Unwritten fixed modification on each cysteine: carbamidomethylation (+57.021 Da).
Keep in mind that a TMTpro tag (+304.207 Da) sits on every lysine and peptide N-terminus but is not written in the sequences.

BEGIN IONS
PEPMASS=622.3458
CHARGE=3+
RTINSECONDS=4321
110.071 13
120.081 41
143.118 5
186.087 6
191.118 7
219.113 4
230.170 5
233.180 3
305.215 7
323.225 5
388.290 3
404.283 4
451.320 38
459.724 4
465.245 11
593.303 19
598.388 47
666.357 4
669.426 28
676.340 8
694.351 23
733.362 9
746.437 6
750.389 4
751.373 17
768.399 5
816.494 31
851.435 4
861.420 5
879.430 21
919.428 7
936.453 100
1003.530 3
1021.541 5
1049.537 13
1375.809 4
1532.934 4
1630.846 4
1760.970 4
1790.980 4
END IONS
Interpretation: CQTGQGIFAFK (almost certain)
Modifications: only the fixed ones
Formula: C72[13C]14H135N17[15N]4O22S
Theoretical neutral mass: 1864.0162 Da
Bond coverage: 10 of 10
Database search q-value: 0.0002
Neutral mass: 1864.016 Da
Explained peaks: y1+ 451.320, y2+ 598.388, y3+ 669.426, y4+ 816.494, b1+ 465.245, b2+ 593.303, b3+ 694.351, b4+ 751.373, b5+ 879.430, b6+ 936.453, b7+ 1049.537, b3-H2O+ 676.340, b4-H2O+ 733.362, b5-H2O+ 861.420, b6-NH3+ 919.428, a3+ 666.357, a5+ 851.435, a7+ 1021.541, internal GQ 186.087, internal FA-CO 191.118, internal FA 219.113, immonium F 120.081, tag ion 305.215

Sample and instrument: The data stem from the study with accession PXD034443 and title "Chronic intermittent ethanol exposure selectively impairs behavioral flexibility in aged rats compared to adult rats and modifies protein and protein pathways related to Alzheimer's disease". The biological material was derived from Rattus norvegicus. Recorded for this sample: material: hippocampus; time: aged (70 weeks old at start); tmt mix: ethanol gavage and water gavage rats; fraction: 16. The digest was prepared with trypsin. For these measurements the instrument was Q Exactive HF.